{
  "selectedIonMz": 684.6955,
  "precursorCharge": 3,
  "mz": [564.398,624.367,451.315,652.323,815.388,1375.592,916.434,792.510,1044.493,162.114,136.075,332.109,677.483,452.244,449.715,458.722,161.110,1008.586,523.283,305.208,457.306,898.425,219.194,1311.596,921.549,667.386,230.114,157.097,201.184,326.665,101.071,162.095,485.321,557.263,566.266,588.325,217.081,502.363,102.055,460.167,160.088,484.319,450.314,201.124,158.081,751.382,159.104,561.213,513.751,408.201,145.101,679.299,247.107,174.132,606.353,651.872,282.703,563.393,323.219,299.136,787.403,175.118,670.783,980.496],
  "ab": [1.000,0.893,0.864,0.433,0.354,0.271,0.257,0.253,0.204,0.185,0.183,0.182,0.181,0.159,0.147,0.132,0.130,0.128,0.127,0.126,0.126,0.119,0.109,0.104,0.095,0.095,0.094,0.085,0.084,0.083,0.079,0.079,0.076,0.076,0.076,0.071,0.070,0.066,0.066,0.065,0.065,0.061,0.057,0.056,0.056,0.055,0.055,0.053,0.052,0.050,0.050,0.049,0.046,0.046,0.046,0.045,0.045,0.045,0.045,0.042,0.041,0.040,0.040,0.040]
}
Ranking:
1) [iTRAQ8plex]-M[Oxidation]AEYTQSEDIIK[iTRAQ8plex]: high
Modifications: an iTRAQ 8-plex tag on the N-terminus, oxidation on M1 and an iTRAQ 8-plex tag on K12 | Explained intensity: 60% | Cleavages seen: 11 of 11 | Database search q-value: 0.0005 | Protein: Transketolase (PTTT1_LOCUS46362, A0A8J9SVE5) | Position in protein: 211-222 | Protein's organism: Phaeodactylum tricornutum | Neutral mass: 2051.065 Da | Order not shown by the fragments: none
What each peak is: y2 at 564.398 | y1 at 451.315 | b3 at 652.323 | b4 at 815.388 | b9 at 1375.592 | b5 at 916.434 | y4 at 792.510 | b6 at 1044.493 | Y immonium at 136.075 | internal SED at 332.109 | y3 at 677.483 | b1 at 452.244 | y6 at 1008.586 | b2 at 523.283 | b5-H2O at 898.425 | b9-CH4SO at 1311.596 | y5 at 921.549 | internal TQ at 230.114 | Q immonium at 101.071 | b3-CH4SO at 588.325 | internal SE at 217.081 | E immonium at 102.055 | internal QSED at 460.167 | y2²⁺ at 282.703 | b6-CH4SO at 980.496

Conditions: The sample was taken from Phaeodactylum tricornutum. The sample: material: cells. Digested with trypsin. MS/MS acquired on LTQ Orbitrap Velos.